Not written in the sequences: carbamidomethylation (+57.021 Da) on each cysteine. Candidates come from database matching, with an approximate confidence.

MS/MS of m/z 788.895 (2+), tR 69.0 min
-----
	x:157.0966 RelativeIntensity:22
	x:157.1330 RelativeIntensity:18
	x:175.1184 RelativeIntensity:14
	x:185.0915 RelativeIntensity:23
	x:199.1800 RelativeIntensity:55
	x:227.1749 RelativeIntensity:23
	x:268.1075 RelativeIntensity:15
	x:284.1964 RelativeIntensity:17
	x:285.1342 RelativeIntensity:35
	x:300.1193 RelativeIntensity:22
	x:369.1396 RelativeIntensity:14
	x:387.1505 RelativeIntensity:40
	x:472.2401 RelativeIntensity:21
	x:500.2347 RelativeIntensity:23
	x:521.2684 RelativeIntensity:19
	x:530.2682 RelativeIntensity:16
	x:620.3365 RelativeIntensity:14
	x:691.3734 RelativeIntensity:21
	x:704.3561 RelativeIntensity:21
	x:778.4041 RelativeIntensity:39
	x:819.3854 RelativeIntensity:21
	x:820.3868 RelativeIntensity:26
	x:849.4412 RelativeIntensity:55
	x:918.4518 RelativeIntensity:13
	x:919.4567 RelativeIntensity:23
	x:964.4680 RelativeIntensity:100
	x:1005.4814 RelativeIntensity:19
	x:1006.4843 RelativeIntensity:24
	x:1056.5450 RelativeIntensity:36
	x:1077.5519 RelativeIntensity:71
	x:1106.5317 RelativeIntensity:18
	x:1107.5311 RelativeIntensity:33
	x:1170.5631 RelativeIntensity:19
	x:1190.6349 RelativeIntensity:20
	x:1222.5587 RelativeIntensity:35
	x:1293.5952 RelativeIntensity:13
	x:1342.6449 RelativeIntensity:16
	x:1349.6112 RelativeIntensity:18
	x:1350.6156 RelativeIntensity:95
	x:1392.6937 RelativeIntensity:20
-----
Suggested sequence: SPSDLLDASAVSATSR
Probability: 99%
Modified residues: none
Molecular formula: C64H109N19O27
Monoisotopic mass: 1575.7740 Da
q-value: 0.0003
Taxon: Homo sapiens
Order not shown by the fragments: S1-P2, S3-D4, S12-S15
Marked peaks:
964.4680,y10
1077.5519,y11
849.4412,y9
387.1505,b4
778.4041,y8
500.2347,b5
185.0915,b2
157.0966,a2
300.1193,internal-PSD
472.2401,a5
691.3734,y7
1190.6349,y12
1392.6937,y14
521.2684,y5
175.1184,y1
620.3365,y6
369.1396,b4-H2O
Probable co-eluting peptide: ILGADTSVDLEETGR, 2+, precursor 788.39. Ions: b2 227.1749, b3 284.1964, y6 704.3561, y7 819.3854, y8 918.4518, y9 1005.4814, y10 1106.5317, y13 1349.6112

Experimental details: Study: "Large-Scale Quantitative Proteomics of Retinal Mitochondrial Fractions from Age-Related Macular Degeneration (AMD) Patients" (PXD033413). The material is from Homo sapiens. Conditions of this sample: material: retinal pigment epithelium, organelle-enriched fraction; clinical group: no AMD (Minnesota Grading System stage 1). The peptides result from digestion with trypsin. Which instrument? Orbitrap Fusion Lumos.